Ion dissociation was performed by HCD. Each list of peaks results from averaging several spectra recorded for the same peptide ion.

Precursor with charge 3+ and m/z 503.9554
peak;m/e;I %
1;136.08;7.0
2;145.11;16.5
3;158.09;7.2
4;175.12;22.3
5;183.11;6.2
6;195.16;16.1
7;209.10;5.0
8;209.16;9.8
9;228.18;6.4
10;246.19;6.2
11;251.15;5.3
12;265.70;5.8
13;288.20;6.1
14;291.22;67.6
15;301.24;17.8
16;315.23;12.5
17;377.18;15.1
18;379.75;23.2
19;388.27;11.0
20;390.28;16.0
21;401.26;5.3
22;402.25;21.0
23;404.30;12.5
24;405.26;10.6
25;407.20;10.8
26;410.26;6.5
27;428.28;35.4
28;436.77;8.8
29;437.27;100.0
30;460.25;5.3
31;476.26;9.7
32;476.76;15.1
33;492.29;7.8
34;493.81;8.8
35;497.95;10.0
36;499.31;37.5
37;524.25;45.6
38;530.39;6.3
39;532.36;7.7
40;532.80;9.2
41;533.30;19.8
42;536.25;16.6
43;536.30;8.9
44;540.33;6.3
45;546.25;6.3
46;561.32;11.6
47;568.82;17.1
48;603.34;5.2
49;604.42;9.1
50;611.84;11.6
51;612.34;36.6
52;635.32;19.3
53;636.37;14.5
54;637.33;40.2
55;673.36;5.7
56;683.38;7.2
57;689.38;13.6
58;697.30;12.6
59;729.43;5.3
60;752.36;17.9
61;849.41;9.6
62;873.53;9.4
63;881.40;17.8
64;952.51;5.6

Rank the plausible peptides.
[+144.1021]-K[+144.1021]LVEDLFSDR
Probability: 0.99

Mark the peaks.
437.27 b5++
524.25 y4
637.33 y5
379.75 b4++
175.12 y1
752.36 y6
881.40 y7
145.11 tag ion
377.18 y3
315.23 b3++
497.95 precursor-H2O+++
209.16 b1++
873.53 b5
493.81 b6++
158.09 y1-NH3
530.39 b2
265.70 b2++

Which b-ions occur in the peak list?
b1, b2, b3, b4, b5 and b6.

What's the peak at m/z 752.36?
That peak, m/z 752.36, is y6: the last 6 residues (DLFSDR), charge 1+.

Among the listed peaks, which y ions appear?
y1, y3, y4, y5, y6 and y7.